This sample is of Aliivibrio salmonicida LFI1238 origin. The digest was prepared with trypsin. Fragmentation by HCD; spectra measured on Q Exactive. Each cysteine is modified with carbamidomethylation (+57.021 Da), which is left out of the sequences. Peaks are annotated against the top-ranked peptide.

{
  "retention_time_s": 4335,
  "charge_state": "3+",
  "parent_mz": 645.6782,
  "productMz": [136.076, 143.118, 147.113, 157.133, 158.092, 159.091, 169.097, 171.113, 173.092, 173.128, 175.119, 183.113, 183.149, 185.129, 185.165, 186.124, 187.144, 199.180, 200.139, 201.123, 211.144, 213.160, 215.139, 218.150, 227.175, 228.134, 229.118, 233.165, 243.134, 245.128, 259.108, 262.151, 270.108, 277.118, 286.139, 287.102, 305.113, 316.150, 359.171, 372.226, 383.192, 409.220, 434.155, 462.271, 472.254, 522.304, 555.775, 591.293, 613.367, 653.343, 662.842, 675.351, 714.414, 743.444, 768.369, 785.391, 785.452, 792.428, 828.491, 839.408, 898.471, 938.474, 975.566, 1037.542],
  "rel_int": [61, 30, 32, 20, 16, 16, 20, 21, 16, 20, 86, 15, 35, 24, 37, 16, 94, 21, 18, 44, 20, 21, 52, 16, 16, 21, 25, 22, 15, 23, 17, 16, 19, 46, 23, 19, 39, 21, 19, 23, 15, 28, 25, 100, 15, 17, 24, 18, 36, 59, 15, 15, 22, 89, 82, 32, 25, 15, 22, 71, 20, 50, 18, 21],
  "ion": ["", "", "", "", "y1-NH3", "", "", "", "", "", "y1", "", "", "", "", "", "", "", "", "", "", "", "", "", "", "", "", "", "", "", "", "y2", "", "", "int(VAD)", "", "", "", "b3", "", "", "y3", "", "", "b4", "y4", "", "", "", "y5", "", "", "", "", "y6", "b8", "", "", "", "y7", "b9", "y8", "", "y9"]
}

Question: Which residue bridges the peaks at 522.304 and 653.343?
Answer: Delta = 131.039; match: methionine (M) (residue mass 131.040).

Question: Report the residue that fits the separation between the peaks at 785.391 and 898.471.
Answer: A difference of 113.080 is observed; it matches leucine or isoleucine (L/I), residue mass 113.084.

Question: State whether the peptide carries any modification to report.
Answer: No modification to report.

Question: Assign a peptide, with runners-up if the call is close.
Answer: NPFINAGAIVVADMLFSR (99%)

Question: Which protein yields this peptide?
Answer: Glutaminase (glsA, B6EMU2), residues 111 to 128.